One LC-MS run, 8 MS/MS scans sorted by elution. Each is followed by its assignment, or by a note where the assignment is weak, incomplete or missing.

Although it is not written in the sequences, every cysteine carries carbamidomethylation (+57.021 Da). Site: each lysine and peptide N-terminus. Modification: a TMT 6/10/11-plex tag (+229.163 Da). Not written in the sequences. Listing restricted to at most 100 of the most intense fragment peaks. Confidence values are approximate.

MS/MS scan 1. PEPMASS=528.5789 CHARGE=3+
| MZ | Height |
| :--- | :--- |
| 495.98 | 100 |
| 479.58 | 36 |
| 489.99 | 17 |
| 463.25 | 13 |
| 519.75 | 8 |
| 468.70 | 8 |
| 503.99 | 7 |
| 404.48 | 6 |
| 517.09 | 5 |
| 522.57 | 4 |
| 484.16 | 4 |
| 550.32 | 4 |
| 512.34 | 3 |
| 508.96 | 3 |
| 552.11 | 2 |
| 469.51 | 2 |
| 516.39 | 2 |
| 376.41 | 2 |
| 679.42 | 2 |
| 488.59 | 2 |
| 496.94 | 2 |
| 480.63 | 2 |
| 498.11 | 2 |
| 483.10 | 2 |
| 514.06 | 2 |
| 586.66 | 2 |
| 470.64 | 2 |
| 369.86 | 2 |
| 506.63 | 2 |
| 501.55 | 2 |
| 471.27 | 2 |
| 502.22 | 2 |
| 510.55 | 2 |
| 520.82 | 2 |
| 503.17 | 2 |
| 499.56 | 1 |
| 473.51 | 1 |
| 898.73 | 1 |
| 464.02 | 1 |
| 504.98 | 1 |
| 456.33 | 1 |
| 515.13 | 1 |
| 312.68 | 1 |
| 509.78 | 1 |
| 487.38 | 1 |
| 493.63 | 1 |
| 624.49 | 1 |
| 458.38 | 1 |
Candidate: RGT[+79.9663]GGS[+79.9663]ESSK
Reliability: 95%
Error: -0.7 ppm
Residues whose order the peaks leave open: R1-S6
Annotated peaks: y1 376.41; b6-H3PO4^2 404.48; y2 463.25; b7-H3PO4^2 468.70; precursor-H3PO4^3 495.98; b8-H3PO4^2 512.34; y3 550.32; y4 679.42

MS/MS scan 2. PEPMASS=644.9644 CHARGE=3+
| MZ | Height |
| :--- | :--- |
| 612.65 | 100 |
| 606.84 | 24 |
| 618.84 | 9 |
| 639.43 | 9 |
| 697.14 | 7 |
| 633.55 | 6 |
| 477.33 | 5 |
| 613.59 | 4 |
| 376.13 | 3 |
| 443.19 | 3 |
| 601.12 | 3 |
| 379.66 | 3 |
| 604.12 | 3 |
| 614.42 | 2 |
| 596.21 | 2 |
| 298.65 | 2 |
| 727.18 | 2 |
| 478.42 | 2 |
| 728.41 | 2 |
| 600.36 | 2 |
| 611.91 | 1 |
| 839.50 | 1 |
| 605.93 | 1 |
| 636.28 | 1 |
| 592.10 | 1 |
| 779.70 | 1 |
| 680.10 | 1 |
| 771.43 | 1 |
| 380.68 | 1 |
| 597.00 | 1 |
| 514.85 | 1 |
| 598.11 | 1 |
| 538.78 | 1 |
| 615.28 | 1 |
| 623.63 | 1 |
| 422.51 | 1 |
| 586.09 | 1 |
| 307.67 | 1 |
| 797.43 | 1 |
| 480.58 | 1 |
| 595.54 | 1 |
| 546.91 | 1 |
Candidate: S[+79.9663]GSGEMTSEGSHTK
Reliability: 50%
Lower-ranked matches: SGS[+79.9663]GEMTSEGSHTK, 45%
Annotated peaks (top candidate): y1 376.13; y5^2 379.66; b3-H3PO4 443.19; y2 477.33; y2 isotope 478.42; y3-H2O 596.21; y9^2 604.12; precursor-H3PO4^3 612.65; y11^2 697.14

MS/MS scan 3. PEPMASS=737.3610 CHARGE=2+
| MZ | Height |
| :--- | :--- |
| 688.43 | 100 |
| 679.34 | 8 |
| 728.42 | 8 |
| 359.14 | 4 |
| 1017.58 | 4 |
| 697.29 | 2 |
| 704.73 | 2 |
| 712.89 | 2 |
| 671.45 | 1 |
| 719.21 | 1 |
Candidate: TSVSSVSAS[+79.9663]PSR
Reliability: 30%
Lower-ranked matches: TSVS[+79.9663]SVSASPSR, 5%; TSVSS[+79.9663]VSASPSR, 5%; TS[+79.9663]VSSVSASPSR, 5%
Annotated peaks (top candidate): y3 359.14; precursor-H3PO4^2 688.43; precursor-H2O^2 728.42; b9-H3PO4 1017.58

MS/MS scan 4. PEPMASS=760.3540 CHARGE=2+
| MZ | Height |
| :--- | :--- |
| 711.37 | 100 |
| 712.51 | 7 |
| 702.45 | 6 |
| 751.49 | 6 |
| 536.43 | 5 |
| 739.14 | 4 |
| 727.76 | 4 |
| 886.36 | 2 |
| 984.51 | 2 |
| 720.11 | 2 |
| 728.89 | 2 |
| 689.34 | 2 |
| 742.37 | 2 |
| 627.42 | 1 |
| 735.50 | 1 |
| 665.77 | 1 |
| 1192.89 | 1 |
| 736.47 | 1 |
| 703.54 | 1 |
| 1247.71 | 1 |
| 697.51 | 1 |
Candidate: SFTHS[+79.9663]DCK
Reliability: 75%
Lower-ranked matches: S[+79.9663]FTHSDCK, 5%
Annotated peaks (top candidate): y2 536.43; b4 702.45; b4 isotope 703.54; precursor-H3PO4^2 711.37; precursor-H2O^2 751.49; b6-H3PO4 886.36; b6 984.51

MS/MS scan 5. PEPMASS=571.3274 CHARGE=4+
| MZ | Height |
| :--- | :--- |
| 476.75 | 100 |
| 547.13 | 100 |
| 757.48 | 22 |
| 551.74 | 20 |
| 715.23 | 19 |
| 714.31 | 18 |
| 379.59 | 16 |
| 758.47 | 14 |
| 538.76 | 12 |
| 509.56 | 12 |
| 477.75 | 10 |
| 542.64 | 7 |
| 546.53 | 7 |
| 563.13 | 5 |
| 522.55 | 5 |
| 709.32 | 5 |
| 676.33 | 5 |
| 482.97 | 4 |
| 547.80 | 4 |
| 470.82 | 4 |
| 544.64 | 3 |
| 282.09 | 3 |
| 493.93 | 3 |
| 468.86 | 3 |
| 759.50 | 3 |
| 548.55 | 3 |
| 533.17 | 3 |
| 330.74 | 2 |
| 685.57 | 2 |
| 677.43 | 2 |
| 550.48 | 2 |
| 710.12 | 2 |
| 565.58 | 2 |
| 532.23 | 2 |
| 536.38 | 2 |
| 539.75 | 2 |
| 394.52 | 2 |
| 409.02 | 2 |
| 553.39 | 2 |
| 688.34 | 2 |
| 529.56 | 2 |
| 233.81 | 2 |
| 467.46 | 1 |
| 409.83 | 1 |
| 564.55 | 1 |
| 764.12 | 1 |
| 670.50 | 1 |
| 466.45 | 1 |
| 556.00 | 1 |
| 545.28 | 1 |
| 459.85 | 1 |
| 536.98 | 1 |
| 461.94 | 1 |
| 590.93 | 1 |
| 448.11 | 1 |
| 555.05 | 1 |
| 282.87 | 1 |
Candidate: TEKPSKS[+79.9663]PPPPPPR
Reliability: 75%
Lower-ranked matches: TEKPS[+79.9663]KSPPPPPPR, 10%
Annotated peaks (top candidate): y7^2 379.59; b7-H3PO4^3 476.75; b7^3 509.56; precursor-H3PO4^4 547.13; b7-H3PO4^2 714.31; y7 757.48; y7 isotope 758.47

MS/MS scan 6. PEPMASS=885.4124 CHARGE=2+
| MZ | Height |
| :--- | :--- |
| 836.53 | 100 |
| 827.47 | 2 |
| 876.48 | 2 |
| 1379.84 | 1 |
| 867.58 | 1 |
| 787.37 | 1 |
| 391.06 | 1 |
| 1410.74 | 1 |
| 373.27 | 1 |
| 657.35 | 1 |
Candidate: EYSKS[+79.9663]MDESR
Reliability: 50%
Lower-ranked matches: EYS[+79.9663]KSMDESR, 35%
Annotated peaks (top candidate): precursor-H3PO4^2 836.53; b8-H3PO4 1410.74

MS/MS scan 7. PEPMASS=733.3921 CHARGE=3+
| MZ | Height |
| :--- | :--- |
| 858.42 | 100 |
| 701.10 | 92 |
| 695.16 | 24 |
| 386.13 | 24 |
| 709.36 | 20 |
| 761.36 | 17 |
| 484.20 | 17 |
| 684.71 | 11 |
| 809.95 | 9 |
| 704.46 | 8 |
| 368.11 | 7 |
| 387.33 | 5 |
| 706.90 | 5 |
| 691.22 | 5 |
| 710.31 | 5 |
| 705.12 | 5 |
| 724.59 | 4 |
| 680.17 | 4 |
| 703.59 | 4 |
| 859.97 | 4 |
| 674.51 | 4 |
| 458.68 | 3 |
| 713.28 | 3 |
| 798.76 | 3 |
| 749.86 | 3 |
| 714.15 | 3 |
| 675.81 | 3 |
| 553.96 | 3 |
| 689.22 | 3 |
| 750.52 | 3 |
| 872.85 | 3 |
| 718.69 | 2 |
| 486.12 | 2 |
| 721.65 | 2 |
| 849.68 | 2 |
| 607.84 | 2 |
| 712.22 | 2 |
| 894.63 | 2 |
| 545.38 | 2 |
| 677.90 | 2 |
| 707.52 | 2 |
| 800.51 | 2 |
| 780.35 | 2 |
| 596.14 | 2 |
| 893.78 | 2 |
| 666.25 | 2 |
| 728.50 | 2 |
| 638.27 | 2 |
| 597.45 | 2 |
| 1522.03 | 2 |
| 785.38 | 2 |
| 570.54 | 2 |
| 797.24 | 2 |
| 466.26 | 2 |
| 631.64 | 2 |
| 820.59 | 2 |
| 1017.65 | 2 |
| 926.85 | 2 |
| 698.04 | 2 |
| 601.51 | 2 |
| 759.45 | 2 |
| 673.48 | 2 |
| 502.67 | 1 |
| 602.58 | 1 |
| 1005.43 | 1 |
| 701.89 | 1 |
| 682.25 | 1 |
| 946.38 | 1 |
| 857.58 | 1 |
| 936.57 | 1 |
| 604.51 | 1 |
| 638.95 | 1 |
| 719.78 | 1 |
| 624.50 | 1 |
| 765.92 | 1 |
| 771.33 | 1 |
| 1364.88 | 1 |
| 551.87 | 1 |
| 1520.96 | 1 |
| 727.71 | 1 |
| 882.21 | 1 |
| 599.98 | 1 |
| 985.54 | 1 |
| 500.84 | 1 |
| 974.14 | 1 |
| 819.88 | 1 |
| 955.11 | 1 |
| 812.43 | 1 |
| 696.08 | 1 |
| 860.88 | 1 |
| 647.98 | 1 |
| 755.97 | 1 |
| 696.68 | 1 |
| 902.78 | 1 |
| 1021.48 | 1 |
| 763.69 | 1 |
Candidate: SS[+79.9663]PPPPLPAEERPGTK
Reliability: 80%
Lower-ranked matches: S[+79.9663]SPPPPLPAEERPGTK, 15%
Annotated peaks (top candidate): b2-H3PO4 386.13; y6^2 458.68; b2 484.20; precursor-H3PO4^3 701.10; y11-H2O^2 703.59; y12^2 761.36; y13^2 809.95; y14^2 858.42

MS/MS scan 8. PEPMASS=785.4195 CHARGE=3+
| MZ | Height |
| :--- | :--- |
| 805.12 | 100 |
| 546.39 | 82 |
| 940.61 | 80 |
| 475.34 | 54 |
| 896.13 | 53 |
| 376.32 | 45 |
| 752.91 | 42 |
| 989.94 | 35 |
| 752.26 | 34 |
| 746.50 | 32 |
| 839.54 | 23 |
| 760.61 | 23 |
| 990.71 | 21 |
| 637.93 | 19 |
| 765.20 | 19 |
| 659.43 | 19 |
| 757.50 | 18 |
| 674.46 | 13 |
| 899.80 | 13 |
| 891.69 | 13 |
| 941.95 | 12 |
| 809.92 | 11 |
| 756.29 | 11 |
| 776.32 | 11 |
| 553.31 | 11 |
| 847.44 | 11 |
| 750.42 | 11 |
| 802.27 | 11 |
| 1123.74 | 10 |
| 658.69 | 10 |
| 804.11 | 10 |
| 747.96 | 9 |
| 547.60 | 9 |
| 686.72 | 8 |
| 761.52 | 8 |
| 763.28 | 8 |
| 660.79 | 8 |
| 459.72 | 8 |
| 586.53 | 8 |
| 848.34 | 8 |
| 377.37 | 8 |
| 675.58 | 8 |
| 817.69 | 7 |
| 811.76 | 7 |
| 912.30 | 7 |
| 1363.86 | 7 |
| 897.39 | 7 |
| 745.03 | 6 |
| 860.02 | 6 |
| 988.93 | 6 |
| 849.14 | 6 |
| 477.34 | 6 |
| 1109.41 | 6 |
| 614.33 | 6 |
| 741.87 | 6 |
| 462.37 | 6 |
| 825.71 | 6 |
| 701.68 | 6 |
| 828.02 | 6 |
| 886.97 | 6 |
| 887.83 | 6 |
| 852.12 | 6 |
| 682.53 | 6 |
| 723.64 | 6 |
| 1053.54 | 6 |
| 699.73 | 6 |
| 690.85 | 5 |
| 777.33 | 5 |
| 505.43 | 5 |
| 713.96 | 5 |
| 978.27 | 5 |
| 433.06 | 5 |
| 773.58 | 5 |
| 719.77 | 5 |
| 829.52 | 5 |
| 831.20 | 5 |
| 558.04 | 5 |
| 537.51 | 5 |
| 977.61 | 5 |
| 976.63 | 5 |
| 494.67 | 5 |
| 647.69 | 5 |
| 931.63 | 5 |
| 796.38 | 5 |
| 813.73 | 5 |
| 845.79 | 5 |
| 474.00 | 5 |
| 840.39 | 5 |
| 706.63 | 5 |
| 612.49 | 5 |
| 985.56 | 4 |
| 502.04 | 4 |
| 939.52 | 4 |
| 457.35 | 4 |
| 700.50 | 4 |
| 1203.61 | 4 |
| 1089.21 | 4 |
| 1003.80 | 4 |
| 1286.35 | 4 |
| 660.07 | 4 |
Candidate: EVAEVS[+79.9663]PLSAANMSIAVK
Reliability: 90%
Lower-ranked matches: EVAEVSPLS[+79.9663]AANMSIAVK, 5%
Error: -0.1 ppm
Residues whose order the peaks leave open: E1-V5, S6-M13
Annotated peaks (top candidate): y1 376.32; y1 isotope 377.37; y2-H2O 457.35; y2 475.34; y3 546.39; b10-H2O^2 637.93; y4 659.43; y5 746.50; y13-H3PO4^2 750.42; precursor-H3PO4^3 752.91; b5 757.50; b13^2 805.12; b14-H2O^2 839.54; b16-H3PO4^2 891.69; b15-H2O^2 896.13; b16^2 940.61; b17^2 989.94

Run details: Biological source: Mus musculus. Recorded for this sample: material: striatum; treatment: L-DOPA; extract: phosphopeptide enrichment (Fe-NTA). Proteolysis: trypsin. Tandem mass spectra were obtained on Orbitrap Fusion by means of CID fragmentation. Expect fragment mass errors of up to 0.5 m/z.